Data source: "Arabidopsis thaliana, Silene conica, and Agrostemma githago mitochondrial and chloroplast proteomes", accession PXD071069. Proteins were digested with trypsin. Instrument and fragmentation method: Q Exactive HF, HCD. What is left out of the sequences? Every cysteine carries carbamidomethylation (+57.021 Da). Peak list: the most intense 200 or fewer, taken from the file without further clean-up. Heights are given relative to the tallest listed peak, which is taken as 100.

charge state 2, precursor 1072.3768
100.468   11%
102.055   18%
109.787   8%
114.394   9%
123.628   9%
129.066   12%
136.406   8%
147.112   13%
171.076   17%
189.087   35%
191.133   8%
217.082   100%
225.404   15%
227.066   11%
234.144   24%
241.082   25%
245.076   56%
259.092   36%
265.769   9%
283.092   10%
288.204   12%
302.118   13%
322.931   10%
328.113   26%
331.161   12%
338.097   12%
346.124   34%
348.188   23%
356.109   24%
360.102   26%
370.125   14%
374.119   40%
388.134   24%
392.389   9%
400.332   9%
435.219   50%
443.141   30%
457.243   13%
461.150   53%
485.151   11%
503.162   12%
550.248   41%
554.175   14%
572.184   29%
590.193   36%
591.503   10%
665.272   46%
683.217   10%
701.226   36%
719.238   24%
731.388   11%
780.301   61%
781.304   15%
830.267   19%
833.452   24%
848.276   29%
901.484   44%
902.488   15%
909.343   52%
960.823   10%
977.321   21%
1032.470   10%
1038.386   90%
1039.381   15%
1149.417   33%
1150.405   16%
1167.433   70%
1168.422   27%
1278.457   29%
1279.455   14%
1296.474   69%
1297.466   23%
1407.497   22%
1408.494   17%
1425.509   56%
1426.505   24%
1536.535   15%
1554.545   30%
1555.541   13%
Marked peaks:
y1 +K: 147.112
y2 +S: 234.144
y3 +N: 348.188
y4 +S: 435.219
y5 +D: 550.248
y6 +D: 665.272
y7 +D: 780.301
y8 +E: 909.343
y9 +E: 1038.386
y10 +E: 1167.433
y11 +E: 1296.474
y12 +E: 1425.509
y13 +E: 1554.545
b2 +TD: 217.082
b3 +E: 346.124
b4 +D: 461.150
b5 +E: 590.193
b6 +E: 719.238
b7 +E: 848.276
b8 +E: 977.321
y3-NH3: 331.161
y10-H2O: 1149.417
y10-NH3: 1150.405
y11-H2O: 1278.457
y12-H2O: 1407.497
y13-H2O: 1536.535
b3-H2O: 328.113
b4-H2O: 443.141
b5-H2O: 572.184
b6-H2O: 701.226
b7-H2O: 830.267
a2: 189.087
DE-H2O internal: 227.066
EE-H2O internal: 241.082
DE internal: 245.076
EE internal: 259.092
EDE-H2O internal: 356.109
DED internal: 360.102
EEE-H2O internal: 370.125
EDE internal: 374.119
EEE internal: 388.134
EDEE internal: 503.162
imm. E: 102.055
y7 iso1: 781.304
y9 iso1: 1039.381
y11-H2O iso1: 1279.455
y12-H2O iso1: 1408.494
y12 iso1: 1426.505
y13 iso1: 1555.541
Candidates, best first:
- TDEDEEEEEEEDDDSNSK [0.99]
PTMs: none | Bonds covered: 16 of 17 | Order taken from the database: T1-D2